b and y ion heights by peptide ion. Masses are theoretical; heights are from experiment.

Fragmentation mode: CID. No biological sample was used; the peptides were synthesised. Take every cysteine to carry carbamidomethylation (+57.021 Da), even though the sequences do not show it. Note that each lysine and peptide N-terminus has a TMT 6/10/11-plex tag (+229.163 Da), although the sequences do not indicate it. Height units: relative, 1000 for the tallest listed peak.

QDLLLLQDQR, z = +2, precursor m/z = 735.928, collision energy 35
303.178/670 (y2)
330.177/50 (y5 2+)
358.229/130 (b1)
418.204/40 (y3)
473.256/680 (b2)
546.263/90 (y4)
586.340/220 (b3)
659.347/170 (y5)
699.424/400 (b4)
772.431/190 (y6)
812.508/440 (b5)
885.515/170 (y7)
925.592/290 (b6)
998.599/620 (y8)
1053.651/150 (b7)
1113.626/190 (y9)
1168.677/1000 (b8)
1296.736/70 (b9)

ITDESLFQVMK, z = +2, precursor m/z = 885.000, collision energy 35
343.254/190 (b1)
376.276/320 (y1)
444.302/100 (b2)
507.316/470 (y2)
541.318/30 (y7 2+)
559.329/1000 (b3)
605.839/30 (y8 2+)
606.385/330 (y3)
688.371/300 (b4)
734.443/300 (y4)
775.404/300 (b5)
888.488/150 (b6)
994.596/150 (y6)
1035.556/280 (b7)
1081.628/310 (y7)
1163.615/340 (b8)
1210.670/790 (y8)
1262.683/300 (b9)
1325.697/130 (y9)
1393.724/190 (b10)
1426.745/410 (y10)

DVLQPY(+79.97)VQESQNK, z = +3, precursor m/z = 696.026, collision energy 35
309.692/30 (y3 2+)
345.197/90 (b1)
353.208/40 (y4 2+)
376.276/490 (y1)
417.730/50 (y5 2+)
444.266/50 (b2)
481.759/80 (y6 2+)
490.319/550 (y2)
531.293/120 (y7 2+)
557.350/190 (b3)
618.377/330 (y3)
685.408/1000 (b4)
701.334/270 (y9 2+)
705.409/340 (y4)
765.364/60 (y10 2+)
782.461/20 (b5)
821.906/20 (y11 2+)
834.452/170 (y5)
871.440/50 (y12 2+)
962.510/80 (y6)
1025.491/140 (b6)
1061.579/40 (y7)
1124.559/230 (b7)
1252.618/110 (b8)
1381.660/40 (b9)